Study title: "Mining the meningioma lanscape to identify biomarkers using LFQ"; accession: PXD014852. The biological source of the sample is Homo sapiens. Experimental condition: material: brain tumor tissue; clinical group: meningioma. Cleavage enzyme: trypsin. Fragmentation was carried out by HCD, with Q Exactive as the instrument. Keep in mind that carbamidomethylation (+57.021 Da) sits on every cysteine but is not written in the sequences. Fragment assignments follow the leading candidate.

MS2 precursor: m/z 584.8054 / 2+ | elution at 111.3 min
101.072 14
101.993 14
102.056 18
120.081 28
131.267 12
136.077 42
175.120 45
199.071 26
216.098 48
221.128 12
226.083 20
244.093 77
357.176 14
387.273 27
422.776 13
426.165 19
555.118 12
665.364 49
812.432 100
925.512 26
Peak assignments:
175.120 → y1 +R
387.273 → y3 +LV
665.364 → y5 +YD
812.432 → y6 +F
925.512 → y7 +I
244.093 → b2 +NE
357.176 → b3 +I
226.083 → b2-H2O
216.098 → a2
426.165 → int FYD
102.056 → Imm-E
120.081 → Imm-F
136.077 → Imm-Y
Interpretation: NEIFYDLVR
Certainty: high, 99%
Lower-ranked matches: none close
Molecular formula: C54H81N13O16; Calculated monoisotopic mass: 1167.5924 Da; Mass error: +3.3 ppm; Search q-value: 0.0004; Measured neutral mass: 1167.596 Da; Termini: one end was not made by the enzyme; Order taken from the database: N1-E2, Y5-D6, L7-V8